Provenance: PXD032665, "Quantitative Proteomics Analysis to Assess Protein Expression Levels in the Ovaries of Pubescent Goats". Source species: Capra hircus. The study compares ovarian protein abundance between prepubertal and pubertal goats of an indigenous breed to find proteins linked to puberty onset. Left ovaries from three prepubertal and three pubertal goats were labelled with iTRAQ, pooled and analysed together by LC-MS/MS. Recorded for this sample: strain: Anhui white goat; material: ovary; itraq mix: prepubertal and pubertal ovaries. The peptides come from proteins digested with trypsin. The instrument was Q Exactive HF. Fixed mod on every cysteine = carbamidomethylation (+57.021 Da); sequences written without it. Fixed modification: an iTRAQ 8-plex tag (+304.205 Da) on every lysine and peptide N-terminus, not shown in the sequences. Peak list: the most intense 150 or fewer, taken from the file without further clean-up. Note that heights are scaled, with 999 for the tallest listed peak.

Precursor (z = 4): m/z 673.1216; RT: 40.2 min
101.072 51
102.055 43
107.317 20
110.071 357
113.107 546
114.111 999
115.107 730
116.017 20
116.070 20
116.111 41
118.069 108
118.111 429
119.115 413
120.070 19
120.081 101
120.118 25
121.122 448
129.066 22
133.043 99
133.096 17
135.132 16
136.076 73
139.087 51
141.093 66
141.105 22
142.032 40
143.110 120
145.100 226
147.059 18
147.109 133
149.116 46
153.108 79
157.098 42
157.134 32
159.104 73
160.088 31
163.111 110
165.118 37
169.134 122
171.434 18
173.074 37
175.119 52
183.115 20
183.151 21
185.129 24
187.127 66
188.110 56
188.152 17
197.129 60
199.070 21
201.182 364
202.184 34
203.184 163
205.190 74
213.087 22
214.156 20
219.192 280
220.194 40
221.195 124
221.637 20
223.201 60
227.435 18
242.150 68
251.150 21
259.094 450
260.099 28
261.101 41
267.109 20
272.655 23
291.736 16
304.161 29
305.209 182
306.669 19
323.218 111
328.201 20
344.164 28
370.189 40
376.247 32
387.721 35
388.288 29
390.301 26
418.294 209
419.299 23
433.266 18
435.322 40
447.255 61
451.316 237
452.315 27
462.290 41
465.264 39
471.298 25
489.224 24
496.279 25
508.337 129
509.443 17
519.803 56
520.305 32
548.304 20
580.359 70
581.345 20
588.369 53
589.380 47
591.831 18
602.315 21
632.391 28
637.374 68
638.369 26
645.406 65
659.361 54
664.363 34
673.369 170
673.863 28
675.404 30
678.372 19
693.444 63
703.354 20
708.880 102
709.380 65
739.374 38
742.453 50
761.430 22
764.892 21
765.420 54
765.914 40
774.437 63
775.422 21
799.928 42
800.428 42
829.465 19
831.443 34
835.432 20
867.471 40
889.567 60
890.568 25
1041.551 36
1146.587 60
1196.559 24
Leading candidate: AKDN[Deamidated]GSYALCLLHEGK (0.98)
Modified residues: deamidation on N4 | Elemental formula: C97[13C]21H193N30[15N]3O35S | Calculated mass: 2688.4673 Da | Intensity explained: 47%
Assignments:
m/z 102.06: immonium E
m/z 110.07: immonium H
m/z 113.11: reporter
m/z 114.11: reporter
m/z 115.11: reporter
m/z 116.11: reporter
m/z 118.11: reporter
m/z 119.12: reporter
m/z 120.12: reporter
m/z 121.12: reporter
m/z 133.04: immonium C(cam)
m/z 136.08: immonium Y
m/z 305.21: intact tag
m/z 376.25: b1+
m/z 387.72: y4++
m/z 451.32: y1+
m/z 452.32: y1+ isotope
m/z 462.29: b3++
m/z 508.34: y2+
m/z 519.80: b4++
m/z 520.31: b4++ isotope
m/z 591.83: b6++
m/z 637.37: y3+
m/z 708.88: b8++
m/z 709.38: b8++ isotope
m/z 765.42: b9++
m/z 774.44: y4+